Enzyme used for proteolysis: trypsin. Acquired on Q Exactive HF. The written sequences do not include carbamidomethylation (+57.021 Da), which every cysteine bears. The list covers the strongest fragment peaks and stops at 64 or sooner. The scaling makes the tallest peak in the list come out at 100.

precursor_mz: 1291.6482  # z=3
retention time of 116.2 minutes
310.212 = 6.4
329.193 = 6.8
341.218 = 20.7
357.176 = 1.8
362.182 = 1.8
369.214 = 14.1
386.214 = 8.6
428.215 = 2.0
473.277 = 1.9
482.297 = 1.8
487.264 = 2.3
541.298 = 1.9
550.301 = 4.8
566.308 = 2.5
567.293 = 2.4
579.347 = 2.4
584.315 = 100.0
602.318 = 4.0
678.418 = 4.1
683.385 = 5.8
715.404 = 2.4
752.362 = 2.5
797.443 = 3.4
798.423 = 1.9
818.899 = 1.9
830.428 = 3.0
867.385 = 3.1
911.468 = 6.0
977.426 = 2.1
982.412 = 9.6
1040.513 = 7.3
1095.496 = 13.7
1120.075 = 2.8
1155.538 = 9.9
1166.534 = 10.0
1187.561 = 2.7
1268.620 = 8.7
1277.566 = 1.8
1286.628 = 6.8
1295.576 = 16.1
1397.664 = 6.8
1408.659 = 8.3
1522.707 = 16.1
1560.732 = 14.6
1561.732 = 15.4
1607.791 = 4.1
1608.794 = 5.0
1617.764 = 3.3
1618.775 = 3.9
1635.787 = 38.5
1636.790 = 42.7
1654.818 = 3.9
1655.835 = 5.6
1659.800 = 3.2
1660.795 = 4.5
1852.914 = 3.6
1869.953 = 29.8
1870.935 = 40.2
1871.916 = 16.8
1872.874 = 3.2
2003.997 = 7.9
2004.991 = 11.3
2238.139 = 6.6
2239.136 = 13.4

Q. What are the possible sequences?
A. HLEGISDDDIAELNIPTGIPLVYELDENNVPTGPGR
Match probability: 99%
Could also be: n/a

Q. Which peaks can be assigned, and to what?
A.
- y3, 329.193
- y4, 386.214
- y5, 487.264
- y6, 584.315
- y7, 683.385
- y9, 911.468
- y10, 1040.513
- y11, 1155.538
- y12, 1268.620
- y13, 1397.664
- y14, 1560.732
- y15, 1659.800
- y21, 2238.139
- b5, 550.301
- b7, 752.362
- b8, 867.385
- b9, 982.412
- b10, 1095.496
- b11, 1166.534
- b12, 1295.576
- b13, 1408.659
- b14, 1522.707
- b15, 1635.787
- b19, 2003.997
- y6-18, 566.308
- y6-17, 567.293
- y17-17, 1852.914
- b3-18, 362.182
- b12-18, 1277.566
- b15-18, 1617.764
- b30-17^2+, 1636.790
- a15, 1607.791
- int. PLV, 310.212
- int. LNI, 341.218
- int. ELN, 357.176
- int. IPTG, 369.214
- int. AELN, 428.215
- int. PLVY, 473.277
- int. PTGIPL, 579.347
- int. PLVYE, 602.318
- int. PLVYEL, 715.404
- y14 iso1, 1561.732
- a15 iso1, 1608.794
- b15-18 iso1, 1618.775
- y15 iso1, 1660.795
- b19 iso1, 2004.991
- y21 iso1, 2239.136

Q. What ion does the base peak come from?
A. That's y6 at m/z 584.315, in other words the last 6 residues (PTGPGR), charge 1+.

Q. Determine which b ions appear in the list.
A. b5, b7, b8, b9, b10, b11, b12, b13, b14, b15 and b19.